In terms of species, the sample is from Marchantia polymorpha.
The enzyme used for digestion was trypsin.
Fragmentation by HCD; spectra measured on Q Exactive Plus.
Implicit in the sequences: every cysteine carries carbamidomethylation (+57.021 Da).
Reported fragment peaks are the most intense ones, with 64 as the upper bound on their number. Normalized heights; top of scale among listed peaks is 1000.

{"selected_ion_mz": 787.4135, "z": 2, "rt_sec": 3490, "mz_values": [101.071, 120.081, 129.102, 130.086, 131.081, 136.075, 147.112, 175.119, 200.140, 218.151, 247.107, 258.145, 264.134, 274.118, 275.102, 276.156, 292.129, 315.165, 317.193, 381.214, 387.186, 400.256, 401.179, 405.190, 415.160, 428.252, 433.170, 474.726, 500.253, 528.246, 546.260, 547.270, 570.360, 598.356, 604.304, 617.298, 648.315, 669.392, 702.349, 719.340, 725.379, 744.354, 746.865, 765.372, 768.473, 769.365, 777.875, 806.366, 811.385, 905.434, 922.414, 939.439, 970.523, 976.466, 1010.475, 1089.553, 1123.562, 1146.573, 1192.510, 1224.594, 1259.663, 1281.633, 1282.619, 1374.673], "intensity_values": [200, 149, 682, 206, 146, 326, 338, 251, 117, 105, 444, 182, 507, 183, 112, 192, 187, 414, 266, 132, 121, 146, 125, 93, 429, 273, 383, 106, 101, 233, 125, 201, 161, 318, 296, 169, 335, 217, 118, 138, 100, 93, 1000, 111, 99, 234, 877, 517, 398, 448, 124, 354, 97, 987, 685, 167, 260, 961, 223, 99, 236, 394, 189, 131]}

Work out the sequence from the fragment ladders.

Precursor m/z 787.4135, charge 2+, neutral mass 1572.812 Da.

Reading from the C-terminal end, the y series starts at water plus a proton (19.018):
y1 175.119: +156.101 = R
y3 317.193: +142.074 = a gap consistent with A + A
y(n) 604.304: +287.111 = a gap that fits T + W (order open)
y(n) 719.340: +115.036 = D
y(n) 806.366: +87.026 = S
y(n) 905.434: +99.068 = V
y(n) 976.466: +71.032 = A
y(n) 1089.553: +113.087 = L/I
y(n) 1146.573: +57.020 = G
y(n) 1259.663: +113.090 = L/I
y(n) 1374.673: +115.010 = D
Whole peptide (MH+) minus the last y ion: 199.15 = a gap that fits A + K (order open)

b ladder, read from the N-terminal end, beginning with a proton (1.007):
b2 200.140: +199.133 = a gap that fits A + K (order open)
b3 315.165: +115.025 = D
b4 428.252: +113.087 = L/I
b6 598.356: +170.104 = a gap that fits A + V, or G + L/I (order open)
b7 669.392: +71.036 = A
b8 768.473: +99.081 = V
b10 970.523: +202.050 = a gap that fits D + S (order open)

Reading, N- to C-terminus: [199.133 Da]DLGLAVSD[287.111 Da][142.074 Da]R (unresolved stretches are given as masses). Leu and Ile weigh the same, so both are written L.

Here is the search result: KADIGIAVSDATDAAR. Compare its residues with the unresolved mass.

199.133: KA, 199.132 by calculation
287.111: ATD, 287.112 by calculation
142.074: AA, 142.074 by calculation
Whole peptide: calculated 1572.811 Da, measured 1572.812.

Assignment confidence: confident, 99%
Fragment matches: 175.119 y1, 317.193 y3, 604.304 y6, 719.340 y7, 806.366 y8, 905.434 y9, 976.466 y10, 1089.553 y11, 1146.573 y12, 1259.663 y13, 1374.673 y14, 200.140 b2, 315.165 b3, 428.252 b4, 598.356 b6, 669.392 b7, 768.473 b8, 970.523 b10, 400.256 a4, 570.360 a6, 258.145 int. AVS
Probable co-eluting peptide: QYGTLAQYTAAEEK [z=2] - 147.112 y1, 276.156 y2, 292.129 b2, 547.270 y5, 811.385 y7, 939.439 y8, 1010.475 y9, 1123.562 y10, 1281.633 y12